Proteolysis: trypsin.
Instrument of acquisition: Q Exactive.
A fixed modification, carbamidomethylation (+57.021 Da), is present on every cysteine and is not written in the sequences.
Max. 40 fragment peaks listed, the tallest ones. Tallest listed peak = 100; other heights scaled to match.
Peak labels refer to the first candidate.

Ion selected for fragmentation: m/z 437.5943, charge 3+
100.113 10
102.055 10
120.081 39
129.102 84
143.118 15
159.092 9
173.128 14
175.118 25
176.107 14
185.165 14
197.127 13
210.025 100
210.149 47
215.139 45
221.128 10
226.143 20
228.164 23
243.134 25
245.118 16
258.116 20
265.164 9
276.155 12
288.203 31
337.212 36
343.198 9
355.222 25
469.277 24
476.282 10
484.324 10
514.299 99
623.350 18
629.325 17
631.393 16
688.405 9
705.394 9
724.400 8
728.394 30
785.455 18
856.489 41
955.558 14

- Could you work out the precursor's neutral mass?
  1309.761 Da, obtained as 3 × (m/z − 1.00728).

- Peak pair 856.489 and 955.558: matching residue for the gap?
  The peaks are 99.069 apart, matching valine (V) with residue mass 99.068.

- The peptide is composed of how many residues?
  Number of residues: 11.

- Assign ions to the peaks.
  175.118 [y1]; 288.203 [y2]; 514.299 [y4]; 629.325 [y5]; 728.394 [y6]; 856.489 [y7]; 955.558 [y8]; 243.134 [b2]; 469.277 [y8-H2O^2]; 215.139 [a2]; 343.198 [internal KVD]; 102.055 [imm. E]

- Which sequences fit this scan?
  LEIVKVDPELR, 99%